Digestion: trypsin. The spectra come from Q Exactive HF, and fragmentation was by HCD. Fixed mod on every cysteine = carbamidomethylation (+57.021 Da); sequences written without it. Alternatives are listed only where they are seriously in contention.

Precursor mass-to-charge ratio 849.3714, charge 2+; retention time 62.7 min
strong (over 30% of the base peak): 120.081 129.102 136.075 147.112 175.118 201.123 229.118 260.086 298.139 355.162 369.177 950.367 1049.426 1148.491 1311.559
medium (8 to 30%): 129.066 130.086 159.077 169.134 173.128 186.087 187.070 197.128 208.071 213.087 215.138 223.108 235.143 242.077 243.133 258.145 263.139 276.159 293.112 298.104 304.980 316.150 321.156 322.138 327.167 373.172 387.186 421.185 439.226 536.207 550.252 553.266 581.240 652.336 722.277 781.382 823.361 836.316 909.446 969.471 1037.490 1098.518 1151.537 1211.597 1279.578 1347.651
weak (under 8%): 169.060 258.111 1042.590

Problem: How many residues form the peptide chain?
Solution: The peptide has 15 residues.

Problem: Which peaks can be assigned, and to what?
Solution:
* 136.075 = immonium Y
* 159.077 = SA internal
* 175.118 = y1
* 186.087 = NA internal
* 187.070 = AD internal
* 201.123 = a2
* 229.118 = b2
* 235.143 = YV-CO internal
* 263.139 = YV internal
* 298.139 = b3-H2O
* 316.150 = b3
* 322.138 = SAY internal
* 369.177 = b4-H2O
* 387.186 = b4
* 421.185 = y3
* 536.207 = y4
* 550.252 = b5
* 722.277 = y6
* 836.316 = y7
* 950.367 = y8
* 1049.426 = y9
* 1148.491 = y10
* 1311.559 = y11

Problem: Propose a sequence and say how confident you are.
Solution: DLSAYVVNNADDMDR
Chance of being right: 99%